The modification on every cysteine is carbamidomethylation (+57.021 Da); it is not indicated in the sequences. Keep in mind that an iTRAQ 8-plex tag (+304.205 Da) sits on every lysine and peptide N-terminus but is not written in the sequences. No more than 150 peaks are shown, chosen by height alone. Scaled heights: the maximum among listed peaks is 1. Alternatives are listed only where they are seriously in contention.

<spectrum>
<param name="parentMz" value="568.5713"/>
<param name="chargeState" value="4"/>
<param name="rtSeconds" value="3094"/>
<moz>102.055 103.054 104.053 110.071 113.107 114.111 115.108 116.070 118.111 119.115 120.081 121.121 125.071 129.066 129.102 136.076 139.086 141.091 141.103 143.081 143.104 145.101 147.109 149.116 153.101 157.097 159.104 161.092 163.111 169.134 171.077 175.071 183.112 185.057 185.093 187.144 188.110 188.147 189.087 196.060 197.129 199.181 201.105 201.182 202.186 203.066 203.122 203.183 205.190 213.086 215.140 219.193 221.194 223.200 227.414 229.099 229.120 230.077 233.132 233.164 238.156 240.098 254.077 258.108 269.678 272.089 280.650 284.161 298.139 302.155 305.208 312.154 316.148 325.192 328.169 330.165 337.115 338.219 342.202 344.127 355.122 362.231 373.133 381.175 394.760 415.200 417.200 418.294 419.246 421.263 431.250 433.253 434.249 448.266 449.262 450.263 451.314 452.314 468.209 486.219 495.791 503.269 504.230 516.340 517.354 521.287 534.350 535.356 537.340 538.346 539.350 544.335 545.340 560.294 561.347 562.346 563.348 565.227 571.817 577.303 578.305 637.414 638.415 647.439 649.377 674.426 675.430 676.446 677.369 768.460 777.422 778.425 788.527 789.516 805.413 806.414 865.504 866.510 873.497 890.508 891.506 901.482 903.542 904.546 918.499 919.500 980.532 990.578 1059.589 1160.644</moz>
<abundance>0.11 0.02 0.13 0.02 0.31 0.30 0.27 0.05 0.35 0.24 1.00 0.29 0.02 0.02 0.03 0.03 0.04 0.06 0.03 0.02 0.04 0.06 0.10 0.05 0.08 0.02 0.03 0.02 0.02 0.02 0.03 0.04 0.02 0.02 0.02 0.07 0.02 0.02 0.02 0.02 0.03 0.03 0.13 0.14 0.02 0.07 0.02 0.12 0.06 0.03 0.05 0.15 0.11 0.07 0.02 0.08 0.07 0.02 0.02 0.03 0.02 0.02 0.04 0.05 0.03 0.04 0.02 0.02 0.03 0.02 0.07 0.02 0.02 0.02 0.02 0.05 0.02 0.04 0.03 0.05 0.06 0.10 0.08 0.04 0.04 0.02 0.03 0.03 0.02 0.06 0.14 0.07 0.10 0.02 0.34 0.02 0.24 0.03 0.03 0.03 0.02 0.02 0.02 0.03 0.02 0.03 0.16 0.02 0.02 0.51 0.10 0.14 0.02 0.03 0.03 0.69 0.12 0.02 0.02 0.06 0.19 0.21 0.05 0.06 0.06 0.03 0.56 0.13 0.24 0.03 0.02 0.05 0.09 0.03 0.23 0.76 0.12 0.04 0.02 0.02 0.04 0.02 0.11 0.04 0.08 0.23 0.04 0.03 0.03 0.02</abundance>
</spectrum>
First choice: GSLLIDSSTIDPMVSK
Confidence in the match: 0.99
Chemical formula: C85[13C]14H171N23[15N]2O32S
Monoisotopic mass: 2270.2653 Da
Precursor mass error: -4.1 ppm
Share of listed intensity explained: 52%
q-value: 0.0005
Neutral mass: 2270.256 Da
Stretches of unproven order: I5-D6, S8-I10
Labelled peaks: 451.31 is y1, 538.35 is y2, 269.68 is y2(2+), 637.41 is y3, 768.46 is y4, 865.50 is y5, 433.25 is y5(2+), 980.53 is y6, 362.23 is b1, 449.26 is b2, 562.35 is b3, 675.43 is b4, 903.54 is b6, 990.58 is b7, 431.25 is b2-H2O, 544.34 is b3-H2O, 1059.59 is b8-H2O, 1160.64 is b9-H2O, 421.26 is a2, 534.35 is a3, 647.44 is a4, 161.09 is internal-ST-CO, 171.08 is internal-ST-H2O, 175.07 is internal-SS, 185.09 is internal-DP-CO, 189.09 is internal-ST, 201.11 is internal-PM-CO, 203.07 is internal-DS, 213.09 is internal-DP, 229.10 is internal-PM, 298.14 is internal-IDS-H2O, 312.15 is internal-TID-H2O, 316.15 is internal-IDS, 328.17 is internal-PMV, 330.17 is internal-TID, 342.20 is internal-LID, 344.13 is internal-DPM, 415.20 is internal-PMVS, 104.05 is Imm-M, 305.21 is whole tag, 113.11 is tag reporter, 114.11 is tag reporter, 115.11 is tag reporter, 118.11 is tag reporter, 119.12 is tag reporter, 121.12 is tag reporter, 450.26 is b2 13C, 452.31 is y1 13C, 535.36 is a3 13C, 539.35 is y2 13C, 545.34 is b3-H2O 13C, 563.35 is b3 13C, 638.42 is y3 13C, 866.51 is y5 13C, 904.55 is b6 13C

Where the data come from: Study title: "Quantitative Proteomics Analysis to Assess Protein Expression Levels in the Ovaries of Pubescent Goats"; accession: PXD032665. Sample: Capra hircus. The sample: strain: Anhui white goat; material: ovary; itraq mix: prepubertal and pubertal ovaries. The sample was digested using trypsin. Instrument | Q Exactive HF.